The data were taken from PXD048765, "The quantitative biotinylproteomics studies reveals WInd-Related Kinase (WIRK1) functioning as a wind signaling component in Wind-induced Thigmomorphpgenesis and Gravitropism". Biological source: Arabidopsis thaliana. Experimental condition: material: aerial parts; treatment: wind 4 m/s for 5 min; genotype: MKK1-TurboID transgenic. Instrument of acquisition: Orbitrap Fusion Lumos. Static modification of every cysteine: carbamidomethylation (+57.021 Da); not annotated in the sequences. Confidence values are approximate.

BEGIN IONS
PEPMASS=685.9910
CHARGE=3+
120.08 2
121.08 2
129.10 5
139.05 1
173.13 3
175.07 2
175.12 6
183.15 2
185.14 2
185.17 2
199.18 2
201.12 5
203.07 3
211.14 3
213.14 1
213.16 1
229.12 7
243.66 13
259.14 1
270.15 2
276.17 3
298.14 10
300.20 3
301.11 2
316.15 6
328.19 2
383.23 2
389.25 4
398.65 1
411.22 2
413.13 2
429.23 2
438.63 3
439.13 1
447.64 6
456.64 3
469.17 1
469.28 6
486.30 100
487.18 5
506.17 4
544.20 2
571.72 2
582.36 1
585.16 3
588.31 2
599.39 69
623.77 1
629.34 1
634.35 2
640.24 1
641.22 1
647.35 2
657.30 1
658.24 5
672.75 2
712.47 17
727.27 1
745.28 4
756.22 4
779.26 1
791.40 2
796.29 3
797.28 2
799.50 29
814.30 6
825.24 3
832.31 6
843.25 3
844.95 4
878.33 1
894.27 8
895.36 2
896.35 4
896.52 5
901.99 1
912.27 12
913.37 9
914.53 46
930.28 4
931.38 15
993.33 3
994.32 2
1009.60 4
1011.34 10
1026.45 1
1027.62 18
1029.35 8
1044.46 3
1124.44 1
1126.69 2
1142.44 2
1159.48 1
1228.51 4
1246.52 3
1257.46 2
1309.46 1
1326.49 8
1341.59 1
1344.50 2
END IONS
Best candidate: SSGS[+79.9663]GEGNSSVLDSIIPLTR (medium) or S[+79.9663]SGSGEGNSSVLDSIIPLTR (very low) or SS[+79.9663]GSGEGNSSVLDSIIPLTR (very low)
The doubt is over which residue is modified.
Protein's organism: Arabidopsis thaliana
Explained peaks, taking the likeliest candidate: 173.13 internal SI-CO, 175.07 b2, 175.12 y1, 183.15 internal IP-CO, 185.17 internal VL-CO, 201.12 internal SI, 203.07 internal DS, 211.14 internal IP, 213.16 internal VL, 229.12 internal LD, 243.66 y4++, 259.14 y2-NH3, 276.17 y2, 298.14 internal LDS-H2O, 300.20 y5++, 301.11 b4-H3PO4, 316.15 internal LDS, 328.19 internal VLD, 389.25 y3, 429.23 internal LDSI, 469.28 y4-NH3, 486.30 y4, 487.18 b6-H3PO4, 544.20 b7-H3PO4, 582.36 y5-NH3, 585.16 b6, 599.39 y5, 658.24 b8-H3PO4, 712.47 y6, 745.28 b9-H3PO4, 756.22 b8, 799.50 y7, 825.24 b9-H2O, 832.31 b10-H3PO4, 843.25 b9, 896.52 y8-H2O, 912.27 b10-H2O, 914.53 y8, 930.28 b10, 931.38 b11-H3PO4, 1009.60 y9-H2O, 1011.34 b11-H2O, 1027.62 y9, 1029.35 b11, 1044.46 b12-H3PO4, 1124.44 b12-H2O, 1126.69 y10, 1142.44 b12, 1159.48 b13-H3PO4, 1246.52 b14-H3PO4, 1257.46 b13, 1326.49 b14-H2O, 1344.50 b14